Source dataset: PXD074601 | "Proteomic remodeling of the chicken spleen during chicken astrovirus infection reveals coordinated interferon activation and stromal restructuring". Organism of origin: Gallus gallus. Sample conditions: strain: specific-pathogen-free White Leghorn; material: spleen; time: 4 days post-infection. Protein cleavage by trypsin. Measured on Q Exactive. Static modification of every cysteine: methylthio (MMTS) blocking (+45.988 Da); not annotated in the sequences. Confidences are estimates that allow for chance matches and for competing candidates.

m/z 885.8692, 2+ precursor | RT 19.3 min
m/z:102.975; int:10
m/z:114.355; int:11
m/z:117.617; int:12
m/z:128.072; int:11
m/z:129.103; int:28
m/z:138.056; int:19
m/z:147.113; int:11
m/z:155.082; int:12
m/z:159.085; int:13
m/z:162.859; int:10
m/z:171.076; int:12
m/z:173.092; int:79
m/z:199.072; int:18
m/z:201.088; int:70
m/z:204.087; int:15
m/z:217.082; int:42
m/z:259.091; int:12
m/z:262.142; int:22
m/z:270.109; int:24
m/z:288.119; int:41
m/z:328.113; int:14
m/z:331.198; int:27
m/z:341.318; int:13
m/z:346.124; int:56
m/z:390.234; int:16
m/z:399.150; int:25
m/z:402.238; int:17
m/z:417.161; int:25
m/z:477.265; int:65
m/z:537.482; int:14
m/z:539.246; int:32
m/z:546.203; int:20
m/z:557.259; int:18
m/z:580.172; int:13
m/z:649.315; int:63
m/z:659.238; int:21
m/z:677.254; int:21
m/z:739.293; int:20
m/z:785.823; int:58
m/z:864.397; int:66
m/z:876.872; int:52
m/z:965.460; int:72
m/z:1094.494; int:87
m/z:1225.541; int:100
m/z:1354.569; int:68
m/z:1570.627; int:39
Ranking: {"AESEEMETSQGDSKDK": "99%"}
Modifications: none | Molecular formula: C68H111N19O34S | Calculated monoisotopic mass: 1769.7262 Da | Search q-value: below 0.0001 | Species: Gallus gallus | Precursor neutral mass: 1769.724 Da | Order taken from the database: A1-E2, S9-Q10, G11-D12
Peak assignments: {"147.113": "y1", "262.142": "y2", "390.234": "y3", "477.265": "y4", "649.315": "y6", "864.397": "y8", "965.460": "y9", "1094.494": "y10", "1225.541": "y11", "1354.569": "y12", "1570.627": "y14", "785.823": "y14(2+)", "201.088": "b2", "288.119": "b3", "417.161": "b4", "546.203": "b5", "677.254": "b6", "129.103": "y1-H2O", "539.246": "y10-NH3(2+)", "270.109": "b3-H2O", "399.150": "b4-H2O", "659.238": "b6-H2O", "173.092": "a2", "876.872": "precursor-H2O(2+)", "199.072": "int. ES-H2O", "217.082": "int. ES", "259.091": "int. EE", "328.113": "int. ESE-H2O", "346.124": "int. ESE"}